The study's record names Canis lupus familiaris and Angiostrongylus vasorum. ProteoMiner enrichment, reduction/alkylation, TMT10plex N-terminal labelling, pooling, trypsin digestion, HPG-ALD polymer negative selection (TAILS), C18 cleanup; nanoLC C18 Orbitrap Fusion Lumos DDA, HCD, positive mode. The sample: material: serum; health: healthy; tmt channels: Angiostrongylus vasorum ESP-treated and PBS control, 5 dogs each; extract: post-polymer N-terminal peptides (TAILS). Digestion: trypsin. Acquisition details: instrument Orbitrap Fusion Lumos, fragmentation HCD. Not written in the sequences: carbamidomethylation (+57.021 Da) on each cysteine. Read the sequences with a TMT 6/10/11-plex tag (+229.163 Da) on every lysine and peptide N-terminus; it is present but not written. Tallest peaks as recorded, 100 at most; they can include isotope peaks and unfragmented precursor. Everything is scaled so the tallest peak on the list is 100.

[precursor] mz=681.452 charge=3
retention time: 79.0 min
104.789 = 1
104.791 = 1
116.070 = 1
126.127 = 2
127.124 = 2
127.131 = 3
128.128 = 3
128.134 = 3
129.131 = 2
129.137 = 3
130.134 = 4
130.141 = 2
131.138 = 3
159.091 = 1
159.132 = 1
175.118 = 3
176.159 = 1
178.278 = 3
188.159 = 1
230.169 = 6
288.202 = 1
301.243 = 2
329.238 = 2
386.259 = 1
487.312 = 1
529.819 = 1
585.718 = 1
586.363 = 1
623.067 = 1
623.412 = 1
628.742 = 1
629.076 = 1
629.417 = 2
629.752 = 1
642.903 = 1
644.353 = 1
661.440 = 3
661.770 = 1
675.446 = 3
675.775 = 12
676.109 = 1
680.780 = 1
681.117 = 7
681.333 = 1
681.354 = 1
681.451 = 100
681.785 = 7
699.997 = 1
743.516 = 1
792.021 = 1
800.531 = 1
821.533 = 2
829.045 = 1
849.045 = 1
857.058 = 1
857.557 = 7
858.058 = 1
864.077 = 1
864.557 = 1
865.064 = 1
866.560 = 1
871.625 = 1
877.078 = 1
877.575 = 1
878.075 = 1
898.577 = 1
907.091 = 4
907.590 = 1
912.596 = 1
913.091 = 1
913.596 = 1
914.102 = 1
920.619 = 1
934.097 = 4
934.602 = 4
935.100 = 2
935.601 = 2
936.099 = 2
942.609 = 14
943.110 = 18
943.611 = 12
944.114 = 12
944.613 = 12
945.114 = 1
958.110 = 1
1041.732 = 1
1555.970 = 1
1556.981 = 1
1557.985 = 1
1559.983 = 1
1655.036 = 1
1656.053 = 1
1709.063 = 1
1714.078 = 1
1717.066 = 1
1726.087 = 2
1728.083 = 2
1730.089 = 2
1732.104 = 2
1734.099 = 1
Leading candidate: VGGNSKGILKILR
Conf.: 99%
Modified residues: only the fixed ones
Calculated mass: 2041.3344 Da
Matched intensity: 58%
Cleavages seen: 12 of 12
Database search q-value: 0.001
Neutral mass: 2041.334 Da
Interpreted peaks:
175.12,y(1) +R
288.20,y(2) +L
871.63,y(5) +LKI
1041.73,y(7) +GI
700.00,y(8)^2 +K
743.52,y(9)^2 +S
800.53,y(10)^2 +N
829.05,y(11)^2 +G
857.56,y(12)^2 +G
329.24,b(1) +V
386.26,b(2) +G
644.35,b(5) +GNS
529.82,b(7)^2 +KG
586.36,b(8)^2 +I
642.90,b(9)^2 +L
821.53,b(10)^2 +K
878.08,b(11)^2 +I
792.02,y(10)-NH3^2
849.05,y(12)-NH3^2
301.24,a(1)
675.45,precursor-H2O^3
675.78,precursor-NH3^3
681.45,precursor^3
230.17,intact tag
126.13,tag reporter
127.12,tag reporter
127.13,tag reporter
128.13,tag reporter
128.13,tag reporter
129.13,tag reporter
129.14,tag reporter
130.13,tag reporter
130.14,tag reporter
131.14,tag reporter
676.11,precursor-NH3^3+i
681.79,precursor^3+i
858.06,y(12)^2+i